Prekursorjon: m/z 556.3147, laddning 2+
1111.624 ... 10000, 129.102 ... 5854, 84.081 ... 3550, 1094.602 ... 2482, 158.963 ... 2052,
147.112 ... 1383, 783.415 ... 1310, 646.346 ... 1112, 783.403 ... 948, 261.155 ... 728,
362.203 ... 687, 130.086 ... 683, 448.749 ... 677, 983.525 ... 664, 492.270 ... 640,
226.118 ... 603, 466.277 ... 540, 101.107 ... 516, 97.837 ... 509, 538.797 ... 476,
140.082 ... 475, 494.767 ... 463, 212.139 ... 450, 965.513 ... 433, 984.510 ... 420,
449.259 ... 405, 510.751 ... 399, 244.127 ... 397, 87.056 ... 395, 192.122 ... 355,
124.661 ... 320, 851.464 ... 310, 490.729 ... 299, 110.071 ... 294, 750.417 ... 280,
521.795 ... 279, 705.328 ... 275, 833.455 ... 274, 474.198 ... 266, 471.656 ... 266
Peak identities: y1 at 147.11, y2 at 261.16, y3 at 362.20, y6 at 646.35, y7 at 783.42, y8++ at 448.75, y9 at 983.53, y9++ at 492.27, b4 at 466.28, b7 at 750.42, b8 at 851.46, b9 at 965.51, y1-H2O at 129.10, y1-NH3 at 130.09, y2-NH3 at 244.13, b8-H2O at 833.46, a1 at 101.11, precursor at 1111.62, Imm-K-NH3 at 84.08, Imm-N at 87.06, Imm-H at 110.07
Top candidate: KSLHGQVTNK (99%)
Modifications: none
Molecular formula: C47H82N16O15
Error: +0.3 ppm
Observed mass: 1110.615 Da
Order not shown by the fragments: G5-V7

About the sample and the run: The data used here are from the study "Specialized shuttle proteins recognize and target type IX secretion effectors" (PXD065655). This one is from Flavobacterium johnsoniae. The sample: strain: CJ1827 (streptomycin-resistant derivative of ATCC 17061); material: cell lysate; medium: Casitone Yeast Extract (CYE); extract: anti-GFP co-immunoprecipitation after DSSO cross-linking. Protein cleavage by trypsin. Which instrument? Q Exactive Plus. Processing: isotope clusters collapsed and converted to charge 1; other peaks left as measured.